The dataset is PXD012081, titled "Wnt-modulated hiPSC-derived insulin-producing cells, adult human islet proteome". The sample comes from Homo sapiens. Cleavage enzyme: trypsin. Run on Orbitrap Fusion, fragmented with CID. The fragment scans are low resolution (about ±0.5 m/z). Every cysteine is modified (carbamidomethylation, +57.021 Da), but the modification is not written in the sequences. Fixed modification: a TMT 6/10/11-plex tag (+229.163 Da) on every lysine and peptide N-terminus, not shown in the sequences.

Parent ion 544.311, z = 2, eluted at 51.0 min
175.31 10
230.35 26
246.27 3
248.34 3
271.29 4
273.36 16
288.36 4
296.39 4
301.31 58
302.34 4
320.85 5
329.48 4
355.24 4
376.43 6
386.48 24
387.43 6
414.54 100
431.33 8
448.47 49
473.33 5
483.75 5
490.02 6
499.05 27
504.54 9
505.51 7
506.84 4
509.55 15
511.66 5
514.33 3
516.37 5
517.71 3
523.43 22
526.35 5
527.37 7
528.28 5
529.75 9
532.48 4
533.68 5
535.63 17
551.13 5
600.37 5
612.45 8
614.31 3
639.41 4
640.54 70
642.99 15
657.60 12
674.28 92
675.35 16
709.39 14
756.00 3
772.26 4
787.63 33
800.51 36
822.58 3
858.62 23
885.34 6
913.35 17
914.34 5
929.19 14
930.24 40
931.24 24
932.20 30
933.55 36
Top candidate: AIPECLR, 0.98
Theoretical neutral mass: 1086.6059 Da; From protein: Endoribonuclease Dicer (DICER1, Q9UPY3); Position in protein: 752-758; Measured neutral mass: 1086.607 Da
Assignments:
y1	175.31
y2	288.36
y3	448.47
y5	674.28
y6	787.63
b1	301.31
b2	414.54
b4	640.54
b5	800.51
y2-NH3	271.29
y3-NH3	431.33
a1	273.36
a2	386.48
p-H2O^2+	535.63
y5 13C	675.35